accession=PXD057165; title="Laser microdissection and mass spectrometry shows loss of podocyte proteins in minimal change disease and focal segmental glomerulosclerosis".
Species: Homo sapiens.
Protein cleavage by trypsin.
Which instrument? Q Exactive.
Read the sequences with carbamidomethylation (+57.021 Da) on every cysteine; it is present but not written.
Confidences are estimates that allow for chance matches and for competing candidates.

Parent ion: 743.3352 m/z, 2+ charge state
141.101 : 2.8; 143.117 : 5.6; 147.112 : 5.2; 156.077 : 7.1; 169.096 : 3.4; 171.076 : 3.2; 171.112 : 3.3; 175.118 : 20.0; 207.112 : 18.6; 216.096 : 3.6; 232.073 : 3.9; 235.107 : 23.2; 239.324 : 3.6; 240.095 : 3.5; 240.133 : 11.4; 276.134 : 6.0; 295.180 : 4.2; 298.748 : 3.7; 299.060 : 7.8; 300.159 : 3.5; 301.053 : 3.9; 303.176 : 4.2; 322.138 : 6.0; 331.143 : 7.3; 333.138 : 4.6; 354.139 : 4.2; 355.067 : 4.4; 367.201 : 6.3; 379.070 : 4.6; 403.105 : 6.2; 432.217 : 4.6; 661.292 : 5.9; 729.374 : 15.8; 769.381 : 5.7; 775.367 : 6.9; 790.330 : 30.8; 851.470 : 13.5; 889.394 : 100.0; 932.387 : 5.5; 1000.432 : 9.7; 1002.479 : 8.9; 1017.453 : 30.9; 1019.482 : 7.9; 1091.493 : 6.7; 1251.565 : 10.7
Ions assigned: 175.118 is y1 +R, 432.217 is y3 +QE, 661.292 is y5 +ND, 790.330 is y6 +E, 889.394 is y7 +V, 1017.453 is y8 +Q, 1251.565 is y10 +SF, 235.107 is b2 +YA, 322.138 is b3 +S, 1000.432 is y8-NH3, 207.112 is a2, 276.134 is int. FQ
Rank 1: YASFQVENDQER
Probability correct: 0.99
Molecular formula: C63H92N18O24; Theoretical neutral mass: 1484.6532 Da; Error: +1.8 ppm; Backbone bonds with an ion: 8 of 11; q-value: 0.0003; Protein match: Protein transport protein Sec24C (SEC24C, P53992); Residues: 723-734; Taxon: Homo sapiens; Precursor neutral mass: 1484.656 Da; Residues the ladder does not order: Y1-A2, N8-D9, Q10-E11